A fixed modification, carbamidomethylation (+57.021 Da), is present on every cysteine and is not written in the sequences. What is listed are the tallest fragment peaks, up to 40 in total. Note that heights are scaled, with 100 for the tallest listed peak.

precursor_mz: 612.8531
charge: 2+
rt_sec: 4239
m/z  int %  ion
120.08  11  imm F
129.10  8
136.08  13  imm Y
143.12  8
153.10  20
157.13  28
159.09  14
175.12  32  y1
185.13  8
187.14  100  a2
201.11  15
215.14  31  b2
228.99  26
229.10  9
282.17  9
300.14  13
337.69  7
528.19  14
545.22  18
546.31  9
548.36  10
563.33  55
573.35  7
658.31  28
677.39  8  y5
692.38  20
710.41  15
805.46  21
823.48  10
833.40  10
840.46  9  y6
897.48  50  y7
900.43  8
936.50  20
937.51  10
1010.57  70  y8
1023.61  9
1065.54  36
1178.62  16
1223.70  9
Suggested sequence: TILGYELFLR
ID confidence: secure
Alternative assignments: n/a
PTMs: none | Formula: C59H93N13O15 | Calculated monoisotopic mass: 1223.6914 Da | Error: +0.2 ppm | Matched intensity: 40%

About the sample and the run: Recorded for this sample: organism: Metallosphaera javensis; material: whole cells; treatment: none (host monoculture). Proteins were subjected to digestion with trypsin. For these measurements the instrument was Orbitrap Exploris 480 and fragmentation was done by HCD.